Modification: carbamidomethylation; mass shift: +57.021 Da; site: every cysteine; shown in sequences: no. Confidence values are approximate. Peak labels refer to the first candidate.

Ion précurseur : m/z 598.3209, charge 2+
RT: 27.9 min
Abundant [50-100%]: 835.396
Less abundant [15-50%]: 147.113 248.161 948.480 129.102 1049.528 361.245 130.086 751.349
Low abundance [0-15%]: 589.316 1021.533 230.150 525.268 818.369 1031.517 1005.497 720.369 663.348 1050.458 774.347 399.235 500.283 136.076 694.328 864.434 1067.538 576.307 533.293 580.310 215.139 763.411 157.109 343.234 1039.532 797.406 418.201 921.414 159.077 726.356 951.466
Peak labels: y1 147.113, y2 248.161, y3 361.245, y5 533.293, y7 797.406, y9 1039.532, b3 399.235, b4 500.283, b5 663.348, b6 720.369, b7 835.396, b7^2 418.201, b8 948.480, b9 1049.528, b9^2 525.268, y1-H2O 129.102, y1-NH3 130.086, y2-H2O 230.150, y3-H2O 343.234, b7-NH3 818.369, b9-H2O 1031.517, a9 1021.533, parent-H2O^2 589.316, int LT 215.139, imm Y 136.076
Call: RIETYGDLTK
Assignment confidence: 99%
PTMs: none
Precursor mass error: +2.3 ppm
Intensity explained: 86%
Cleavages seen: 8 of 9
Organism: Sulfurospirillum multivorans
Residues whose order the peaks leave open: I2-E3

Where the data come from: Organisms in this study: Sulfurospirillum multivorans and Sulfurospirillum cavolei NBRC 109482. Recorded for this sample: material: cells; extract: crude extract, short SDS gel cleanup. Digestion enzyme: trypsin. Recorded with HCD fragmentation (instrument: Orbitrap Fusion).